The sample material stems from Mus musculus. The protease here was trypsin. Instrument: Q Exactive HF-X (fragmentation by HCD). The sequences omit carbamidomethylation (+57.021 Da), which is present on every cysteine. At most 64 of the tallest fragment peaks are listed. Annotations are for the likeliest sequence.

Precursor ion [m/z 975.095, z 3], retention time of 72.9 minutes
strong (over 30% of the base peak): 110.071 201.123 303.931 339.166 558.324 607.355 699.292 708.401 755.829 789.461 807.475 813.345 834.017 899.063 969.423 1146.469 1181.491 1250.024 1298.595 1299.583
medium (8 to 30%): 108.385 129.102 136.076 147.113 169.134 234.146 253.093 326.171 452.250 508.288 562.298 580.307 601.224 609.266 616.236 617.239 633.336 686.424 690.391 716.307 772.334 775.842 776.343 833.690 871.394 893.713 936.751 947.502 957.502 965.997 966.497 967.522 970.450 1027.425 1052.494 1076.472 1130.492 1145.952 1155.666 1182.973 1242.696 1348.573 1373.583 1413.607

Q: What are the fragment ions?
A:
147.113: y1 +K
234.146: y2 +S
609.266: y5 +CNT
772.334: y6 +Y
871.394: y7 +V
970.450: y8 +V
1130.492: y9 +C
1298.595: y11 +PA
1413.607: y12 +D
775.842: y13(2+) +H
1145.952: y19(2+)
1181.491: y20(2+) +A
1250.024: y21(2+) +H
936.751: y24(3+) +LPV
326.171: b3 +DLP
562.298: b5 +VH
633.336: b6 +A
1373.583: b12
755.829: b13(2+) +H
813.345: b14(2+) +D
1076.472: b19(2+)
129.102: y1-H2O
201.123: a2
969.423: prec-NH3(3+)
110.071: imm(H)
136.076: imm(Y)
776.343: y13(2+) isotope

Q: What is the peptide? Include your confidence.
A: DLPVHACSYCGIHDPACVVYCNTSK (99%)